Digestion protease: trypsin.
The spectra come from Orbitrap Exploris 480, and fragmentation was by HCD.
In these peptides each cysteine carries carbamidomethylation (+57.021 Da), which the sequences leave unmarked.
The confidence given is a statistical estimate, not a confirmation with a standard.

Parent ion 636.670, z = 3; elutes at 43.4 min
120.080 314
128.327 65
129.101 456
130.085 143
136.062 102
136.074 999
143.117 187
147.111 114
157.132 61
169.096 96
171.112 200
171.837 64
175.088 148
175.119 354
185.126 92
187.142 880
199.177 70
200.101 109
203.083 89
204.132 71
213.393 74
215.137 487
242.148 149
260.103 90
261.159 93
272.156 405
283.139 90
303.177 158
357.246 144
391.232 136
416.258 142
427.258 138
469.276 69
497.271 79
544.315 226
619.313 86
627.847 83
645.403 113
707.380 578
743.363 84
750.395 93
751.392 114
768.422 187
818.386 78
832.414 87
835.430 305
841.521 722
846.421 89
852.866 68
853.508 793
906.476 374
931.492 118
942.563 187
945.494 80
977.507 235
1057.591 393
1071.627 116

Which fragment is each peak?
136.074 imm. Y; 143.117 a2; 171.112 b2; 175.119 y1; 242.148 b3; 303.177 y2; 416.258 y3; 469.276 b5; 544.315 y4; 707.380 y5; 751.392 b8-NH3; 768.422 b8; 835.430 y6; 906.476 y7; 931.492 b9; 977.507 y8

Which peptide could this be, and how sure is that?
VAALNIDAYAAQYQIQR - very high, 99%